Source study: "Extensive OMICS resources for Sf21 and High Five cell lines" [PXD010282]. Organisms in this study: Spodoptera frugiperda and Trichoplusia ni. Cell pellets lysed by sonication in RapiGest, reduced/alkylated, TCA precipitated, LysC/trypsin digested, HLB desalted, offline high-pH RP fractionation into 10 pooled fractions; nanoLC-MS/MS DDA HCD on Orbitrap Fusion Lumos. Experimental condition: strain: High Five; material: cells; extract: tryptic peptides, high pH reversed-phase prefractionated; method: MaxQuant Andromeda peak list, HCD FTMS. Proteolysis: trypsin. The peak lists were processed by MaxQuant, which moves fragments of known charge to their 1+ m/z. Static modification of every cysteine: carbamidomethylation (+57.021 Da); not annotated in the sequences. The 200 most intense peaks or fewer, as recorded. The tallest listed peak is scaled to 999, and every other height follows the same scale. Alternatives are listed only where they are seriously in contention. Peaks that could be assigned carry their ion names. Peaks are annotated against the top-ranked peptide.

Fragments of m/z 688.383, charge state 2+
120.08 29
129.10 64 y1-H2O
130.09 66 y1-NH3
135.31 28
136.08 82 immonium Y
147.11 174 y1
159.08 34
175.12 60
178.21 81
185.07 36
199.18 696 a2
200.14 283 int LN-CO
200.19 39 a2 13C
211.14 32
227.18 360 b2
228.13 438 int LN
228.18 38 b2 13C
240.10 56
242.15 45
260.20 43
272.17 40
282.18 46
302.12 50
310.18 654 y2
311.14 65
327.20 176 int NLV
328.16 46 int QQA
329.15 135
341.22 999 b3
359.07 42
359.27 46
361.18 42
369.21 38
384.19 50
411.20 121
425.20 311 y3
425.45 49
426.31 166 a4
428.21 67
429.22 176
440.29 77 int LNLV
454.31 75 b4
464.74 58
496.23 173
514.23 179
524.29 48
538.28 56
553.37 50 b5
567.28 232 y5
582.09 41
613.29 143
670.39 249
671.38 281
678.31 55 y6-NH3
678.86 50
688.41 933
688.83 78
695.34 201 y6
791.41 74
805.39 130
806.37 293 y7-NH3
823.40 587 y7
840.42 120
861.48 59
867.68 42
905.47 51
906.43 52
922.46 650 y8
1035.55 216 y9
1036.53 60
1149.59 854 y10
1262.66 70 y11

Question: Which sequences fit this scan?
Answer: ILNLVQQAAN(deam)YK
Assignment confidence: 0.99

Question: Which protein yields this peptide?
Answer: NHP2-like protein 1 (LOC113497867, A0A7E5VYP9, Trichoplusia ni), residues 23 to 34.